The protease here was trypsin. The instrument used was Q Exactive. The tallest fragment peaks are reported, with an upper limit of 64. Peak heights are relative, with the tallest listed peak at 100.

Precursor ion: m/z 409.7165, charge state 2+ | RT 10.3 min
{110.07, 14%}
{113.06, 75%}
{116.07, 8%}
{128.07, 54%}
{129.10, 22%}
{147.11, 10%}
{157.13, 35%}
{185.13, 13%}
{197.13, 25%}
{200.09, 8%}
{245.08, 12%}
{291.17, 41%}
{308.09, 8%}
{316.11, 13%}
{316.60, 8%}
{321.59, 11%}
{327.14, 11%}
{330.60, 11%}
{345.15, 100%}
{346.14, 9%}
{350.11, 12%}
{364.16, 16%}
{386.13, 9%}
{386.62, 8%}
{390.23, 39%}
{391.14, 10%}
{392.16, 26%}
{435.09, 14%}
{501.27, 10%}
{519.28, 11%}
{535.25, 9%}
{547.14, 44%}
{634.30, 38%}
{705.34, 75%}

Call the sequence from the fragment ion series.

Precursor m/z 409.7165 at 2+ works out to 817.418 Da neutral mass.

y series, C-terminal residue first, counted from water plus a proton (19.018):
y1 147.11: +128.09 = K
y3 291.17: +144.06 = a gap (could be G + S, in either order)
y4 390.23: +99.06 = V
y5 519.28: +129.05 = E
y6 634.30: +115.02 = D
y7 705.34: +71.04 = A
MH+ minus the last y ion: 113.09 = L/I

What the steps support is LADEV[144.06 Da]K; they leave the rest open. Each L may be isoleucine.

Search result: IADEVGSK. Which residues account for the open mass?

The gap of 144.06 is GS, calculated 144.053.
Peptide mass: 817.418 Da (calculated).

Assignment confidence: secure
Fragment matches: [(129.10, "y1-18"), (147.11, "y1"), (157.13, "a2"), (185.13, "b2"), (291.17, "y3"), (316.11, "internal-ADE"), (390.23, "y4"), (501.27, "y5-18"), (519.28, "y5"), (634.30, "y6"), (705.34, "y7")]